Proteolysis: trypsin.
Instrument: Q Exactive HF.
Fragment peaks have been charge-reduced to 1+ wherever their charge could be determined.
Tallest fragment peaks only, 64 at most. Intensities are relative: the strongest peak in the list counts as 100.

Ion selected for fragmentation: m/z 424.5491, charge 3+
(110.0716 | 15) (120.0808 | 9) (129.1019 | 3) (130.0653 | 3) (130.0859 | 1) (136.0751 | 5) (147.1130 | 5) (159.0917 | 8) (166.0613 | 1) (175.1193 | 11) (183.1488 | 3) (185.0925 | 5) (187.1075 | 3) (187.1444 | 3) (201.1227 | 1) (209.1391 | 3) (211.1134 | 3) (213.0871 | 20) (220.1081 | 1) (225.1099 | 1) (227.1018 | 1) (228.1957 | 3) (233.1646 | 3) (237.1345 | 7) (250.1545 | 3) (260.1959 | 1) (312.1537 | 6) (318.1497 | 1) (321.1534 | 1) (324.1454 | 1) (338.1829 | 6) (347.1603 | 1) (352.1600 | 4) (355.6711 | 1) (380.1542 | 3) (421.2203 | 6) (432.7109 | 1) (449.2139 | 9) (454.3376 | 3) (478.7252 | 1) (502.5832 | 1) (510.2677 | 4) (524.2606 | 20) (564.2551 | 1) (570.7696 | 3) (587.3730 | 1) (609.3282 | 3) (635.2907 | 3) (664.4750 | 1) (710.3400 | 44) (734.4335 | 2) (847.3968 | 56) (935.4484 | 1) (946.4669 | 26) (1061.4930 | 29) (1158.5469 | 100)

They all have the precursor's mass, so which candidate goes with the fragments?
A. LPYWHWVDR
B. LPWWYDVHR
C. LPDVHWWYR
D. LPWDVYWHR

(C)
Matches among the b and y ions: 3 for A, 3 for B, 9 for C and 3 for D.

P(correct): 0.99
Marked peaks: [(110.07, "immonium H"), (136.08, "immonium Y"), (159.09, "immonium W"), (175.12, "y1"), (183.15, "a2"), (185.09, "internal PD-CO"), (209.14, "internal VH-CO"), (213.09, "internal PD"), (237.13, "internal VH"), (312.15, "internal PDV"), (321.15, "y2-NH3"), (324.15, "internal HW"), (338.18, "y2"), (347.16, "y4-NH3(2+)"), (352.16, "internal DVH"), (355.67, "y4(2+)"), (449.21, "internal PDVH"), (524.26, "y3"), (570.77, "y8-H2O(2+)"), (635.29, "internal PDVHW"), (710.34, "y4"), (847.40, "y5"), (946.47, "y6"), (1061.49, "y7"), (1158.55, "y8")]